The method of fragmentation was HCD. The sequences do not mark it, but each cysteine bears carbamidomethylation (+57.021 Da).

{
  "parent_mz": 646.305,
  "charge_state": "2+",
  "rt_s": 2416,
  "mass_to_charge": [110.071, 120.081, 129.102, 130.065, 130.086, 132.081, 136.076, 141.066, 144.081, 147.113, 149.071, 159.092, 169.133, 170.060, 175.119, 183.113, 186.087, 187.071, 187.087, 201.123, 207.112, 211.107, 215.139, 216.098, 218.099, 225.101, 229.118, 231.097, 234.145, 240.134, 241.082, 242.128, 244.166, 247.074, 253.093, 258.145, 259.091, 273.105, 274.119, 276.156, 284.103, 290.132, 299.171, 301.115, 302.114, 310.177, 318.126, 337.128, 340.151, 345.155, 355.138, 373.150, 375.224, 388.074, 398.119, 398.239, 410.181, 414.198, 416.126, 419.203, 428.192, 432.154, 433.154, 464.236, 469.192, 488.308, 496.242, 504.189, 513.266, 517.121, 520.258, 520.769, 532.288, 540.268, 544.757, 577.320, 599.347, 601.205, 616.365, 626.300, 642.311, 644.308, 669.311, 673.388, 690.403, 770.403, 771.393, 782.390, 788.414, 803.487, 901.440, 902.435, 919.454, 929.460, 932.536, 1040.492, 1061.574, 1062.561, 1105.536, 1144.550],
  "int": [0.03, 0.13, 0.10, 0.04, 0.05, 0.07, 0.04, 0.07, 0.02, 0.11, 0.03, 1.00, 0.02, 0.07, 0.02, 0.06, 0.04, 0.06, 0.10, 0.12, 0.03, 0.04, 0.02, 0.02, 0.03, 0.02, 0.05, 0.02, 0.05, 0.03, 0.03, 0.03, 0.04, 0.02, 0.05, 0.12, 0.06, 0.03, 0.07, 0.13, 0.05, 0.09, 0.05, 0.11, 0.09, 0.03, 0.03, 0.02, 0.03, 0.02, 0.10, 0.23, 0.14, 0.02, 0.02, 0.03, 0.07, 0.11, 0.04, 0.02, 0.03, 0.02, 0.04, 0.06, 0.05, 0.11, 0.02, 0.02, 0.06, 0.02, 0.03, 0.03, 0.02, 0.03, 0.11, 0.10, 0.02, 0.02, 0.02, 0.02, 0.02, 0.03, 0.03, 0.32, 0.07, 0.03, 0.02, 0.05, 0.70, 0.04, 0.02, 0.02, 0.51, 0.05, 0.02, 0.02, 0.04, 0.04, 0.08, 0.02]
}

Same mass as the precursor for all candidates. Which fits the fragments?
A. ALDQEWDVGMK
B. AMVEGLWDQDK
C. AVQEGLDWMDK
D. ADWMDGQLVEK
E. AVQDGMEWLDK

Candidate D: ADWMDGQLVEK. Matched b and y ions by option: 1 for A, 1 for B, 2 for C, 12 for D and 4 for E.

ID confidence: 0.99
Labelled peaks: 129.102 [y(1)-18] | 130.086 [y(1)-17] | 147.113 [y(1)] | 159.092 [imm. W] | 186.087 [GQ internal] | 187.071 [b(2)] | 201.123 [VE-28 internal] | 211.107 [VE-18 internal] | 229.118 [VE internal] | 247.074 [MD internal] | 258.145 [y(2)-18] | 274.119 [DW-28 internal] | 276.156 [y(2)] | 290.132 [WM-28 internal] | 299.171 [GQL internal] | 301.115 [DGQ internal] | 302.114 [DW internal] | 318.126 [WM internal] | 345.155 [a(3)] | 355.138 [b(3)-18] | 373.150 [b(3)] | 375.224 [y(3)] | 398.239 [GQLV internal] | 414.198 [DGQL internal] | 432.154 [MDGQ internal] | 433.154 [DWM internal] | 488.308 [y(4)] | 504.189 [b(4)] | 544.757 [y(9)-17^2] | 601.205 [b(5)-18] | 616.365 [y(5)] | 673.388 [y(6)] | 770.403 [y(7)-18] | 771.393 [y(7)-17] | 788.414 [y(7)] | 901.440 [y(8)-18] | 902.435 [y(8)-17] | 919.454 [y(8)] | 1105.536 [y(9)]